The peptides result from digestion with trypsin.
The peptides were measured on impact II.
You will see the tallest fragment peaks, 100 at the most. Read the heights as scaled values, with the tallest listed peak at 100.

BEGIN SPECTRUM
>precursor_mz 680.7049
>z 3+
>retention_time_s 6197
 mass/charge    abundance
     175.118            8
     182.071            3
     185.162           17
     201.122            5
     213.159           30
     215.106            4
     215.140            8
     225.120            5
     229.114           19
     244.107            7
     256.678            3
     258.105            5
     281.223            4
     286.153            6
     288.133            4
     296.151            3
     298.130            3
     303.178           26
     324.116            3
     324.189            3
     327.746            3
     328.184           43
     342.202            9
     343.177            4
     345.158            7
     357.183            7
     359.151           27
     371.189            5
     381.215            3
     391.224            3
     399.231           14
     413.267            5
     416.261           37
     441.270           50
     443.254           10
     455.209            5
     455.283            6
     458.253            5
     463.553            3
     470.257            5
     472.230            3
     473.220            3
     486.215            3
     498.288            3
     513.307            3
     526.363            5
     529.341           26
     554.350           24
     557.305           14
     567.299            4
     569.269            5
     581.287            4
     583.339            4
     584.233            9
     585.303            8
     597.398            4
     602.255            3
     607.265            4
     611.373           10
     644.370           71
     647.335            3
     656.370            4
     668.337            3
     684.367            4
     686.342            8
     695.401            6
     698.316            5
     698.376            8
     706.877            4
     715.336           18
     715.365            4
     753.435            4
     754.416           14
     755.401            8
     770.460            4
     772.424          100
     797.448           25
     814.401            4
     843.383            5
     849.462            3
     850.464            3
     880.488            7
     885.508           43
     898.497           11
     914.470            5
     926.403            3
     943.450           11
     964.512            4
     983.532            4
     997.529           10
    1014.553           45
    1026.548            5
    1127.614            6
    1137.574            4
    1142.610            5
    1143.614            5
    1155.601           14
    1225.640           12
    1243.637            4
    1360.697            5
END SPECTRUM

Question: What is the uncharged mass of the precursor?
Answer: It comes to 2039.093 Da, via (m/z − 1.00728) × 3.

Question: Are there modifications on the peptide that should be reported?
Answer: No modifications to list.

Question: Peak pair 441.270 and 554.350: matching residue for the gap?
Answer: A residue mass of 113.084, that of leucine or isoleucine (L/I), matches the observed gap of 113.080.

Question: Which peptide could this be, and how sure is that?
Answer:
  LVDLLGWTQELQDLIQR, very strong, 99%

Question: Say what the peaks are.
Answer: 175.118 = y1, 185.162 = a2, 213.159 = b2, 244.107 = internal-GW, 258.105 = internal-QE, 286.153 = y2-NH3, 288.133 = internal-WT, 303.178 = y2, 328.184 = b3, 342.202 = internal-DLL, 359.151 = internal-TQE, 371.189 = internal-QEL, 399.231 = y3-NH3, 416.261 = y3, 441.270 = b4, 443.254 = y7++, 470.257 = internal-LQDL, 486.215 = internal-ELQD, 529.341 = y4, 554.350 = b5, 611.373 = b6, 644.370 = y5, 715.365 = y11++, 754.416 = y6-H2O, 755.401 = y6-NH3, 772.424 = y6, 797.448 = b7, 880.488 = b8-H2O, 885.508 = y7, 898.497 = b8, 914.470 = y15++, 997.529 = y8-NH3, 1014.553 = y8, 1026.548 = b9, 1137.574 = b10-H2O, 1142.610 = y9, 1143.614 = y9 iso1, 1155.601 = b10, 1225.640 = y10-H2O, 1243.637 = y10

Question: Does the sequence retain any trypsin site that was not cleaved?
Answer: No, none.

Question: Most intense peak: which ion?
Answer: mz=772.424; ion=y6; description=the last 6 residues (QDLIQR), charge 1+

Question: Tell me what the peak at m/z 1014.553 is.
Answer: m/z 1014.553 is due to y8, that is, the last 8 residues (ELQDLIQR), charge 1+.

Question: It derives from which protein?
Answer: Sirtuin 3 (Sirt3, A0A8I5XWT5), residues 321 to 337.